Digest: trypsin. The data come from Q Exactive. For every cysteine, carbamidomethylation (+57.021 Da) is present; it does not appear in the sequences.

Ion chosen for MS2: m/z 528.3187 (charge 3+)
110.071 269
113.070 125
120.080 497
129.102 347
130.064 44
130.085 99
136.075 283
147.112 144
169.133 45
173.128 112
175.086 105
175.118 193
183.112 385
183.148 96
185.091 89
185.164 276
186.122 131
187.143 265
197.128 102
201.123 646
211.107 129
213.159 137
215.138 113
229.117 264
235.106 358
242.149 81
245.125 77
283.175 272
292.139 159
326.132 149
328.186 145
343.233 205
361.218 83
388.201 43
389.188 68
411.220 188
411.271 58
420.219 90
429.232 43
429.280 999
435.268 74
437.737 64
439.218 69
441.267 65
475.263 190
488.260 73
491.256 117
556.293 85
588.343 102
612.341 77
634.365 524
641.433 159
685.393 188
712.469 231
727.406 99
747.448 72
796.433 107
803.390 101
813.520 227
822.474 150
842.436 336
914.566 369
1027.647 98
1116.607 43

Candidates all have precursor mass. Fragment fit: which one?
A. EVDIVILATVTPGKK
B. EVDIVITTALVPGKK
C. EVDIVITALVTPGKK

B, which is EVDIVITTALVPGKK. In terms of matched b and y ions, the counts are 6 for A, 9 for B and 7 for C.

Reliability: 0.99
Fragment annotation:
mz,ion
147.112,y1
429.280,y4
641.433,y6
712.469,y7
813.520,y8
914.566,y9
1027.647,y10
229.117,b2
556.293,b5
129.102,y1-H2O
130.085,y1-NH3
411.271,y4-H2O
211.107,b2-H2O
326.132,b3-H2O
439.218,b4-H2O
201.123,a2
283.175,internal PGK
328.186,internal VDI
441.267,internal DIVI